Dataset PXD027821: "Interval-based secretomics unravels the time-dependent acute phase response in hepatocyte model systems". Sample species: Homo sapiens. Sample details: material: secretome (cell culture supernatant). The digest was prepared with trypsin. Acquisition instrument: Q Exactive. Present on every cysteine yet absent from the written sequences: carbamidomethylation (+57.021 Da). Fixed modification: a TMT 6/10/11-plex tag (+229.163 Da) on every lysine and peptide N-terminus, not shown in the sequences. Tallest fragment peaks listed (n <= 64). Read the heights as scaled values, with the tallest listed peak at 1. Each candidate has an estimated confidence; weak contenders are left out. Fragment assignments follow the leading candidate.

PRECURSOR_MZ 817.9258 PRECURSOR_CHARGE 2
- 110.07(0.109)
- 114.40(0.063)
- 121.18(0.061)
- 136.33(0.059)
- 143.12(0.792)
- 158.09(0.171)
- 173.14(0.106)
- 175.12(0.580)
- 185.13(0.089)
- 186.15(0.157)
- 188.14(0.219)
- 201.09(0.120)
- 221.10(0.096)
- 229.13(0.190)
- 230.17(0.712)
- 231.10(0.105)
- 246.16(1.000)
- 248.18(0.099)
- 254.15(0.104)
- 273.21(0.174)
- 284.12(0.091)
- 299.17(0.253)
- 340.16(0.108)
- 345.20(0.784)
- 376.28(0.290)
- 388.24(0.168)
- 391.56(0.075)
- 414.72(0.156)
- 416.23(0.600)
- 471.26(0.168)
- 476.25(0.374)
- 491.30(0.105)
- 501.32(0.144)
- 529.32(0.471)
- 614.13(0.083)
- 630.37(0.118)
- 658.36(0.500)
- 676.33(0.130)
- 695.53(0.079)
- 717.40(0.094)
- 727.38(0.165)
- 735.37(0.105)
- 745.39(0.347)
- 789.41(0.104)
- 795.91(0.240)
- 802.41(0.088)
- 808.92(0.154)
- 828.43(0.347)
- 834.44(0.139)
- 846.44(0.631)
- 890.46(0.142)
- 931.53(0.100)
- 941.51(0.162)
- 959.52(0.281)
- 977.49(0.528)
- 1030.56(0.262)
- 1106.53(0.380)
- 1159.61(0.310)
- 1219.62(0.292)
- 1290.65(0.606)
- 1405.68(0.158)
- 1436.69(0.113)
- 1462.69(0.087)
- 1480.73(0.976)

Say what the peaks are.
175.12 -> y1 | 185.13 -> internal AL | 201.09 -> internal AE | 229.13 -> y2-NH3 | 230.17 -> cleaved tag | 231.10 -> internal ET | 246.16 -> y2 | 345.20 -> b1 | 388.24 -> a2 | 416.23 -> b2 | 476.25 -> y4 | 501.32 -> a3 | 529.32 -> b3 | 630.37 -> a4 | 658.36 -> b4 | 676.33 -> y6 | 717.40 -> a5 | 727.38 -> b5-H2O | 745.39 -> b5 | 789.41 -> y7 | 808.92 -> p-H2O++ | 828.43 -> b6-H2O | 846.44 -> b6 | 890.46 -> y8 | 931.53 -> a7 | 941.51 -> b7-H2O | 959.52 -> b7 | 977.49 -> y9 | 1030.56 -> b8 | 1106.53 -> y10 | 1159.61 -> b9 | 1219.62 -> y11 | 1290.65 -> y12

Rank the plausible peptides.
DALESTLAETEAR (prob. 0.99)

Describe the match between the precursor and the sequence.
+0.5 ppm, based on a calculated m/z of 817.9254.

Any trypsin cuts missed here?
None.

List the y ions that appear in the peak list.
y1, y2, y4, y6, y7, y8, y9, y10, y11 and y12.

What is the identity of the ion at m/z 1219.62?
The ion at m/z 1219.62 is y11, corresponding to the last 11 residues (LESTLAETEAR), charge 1+.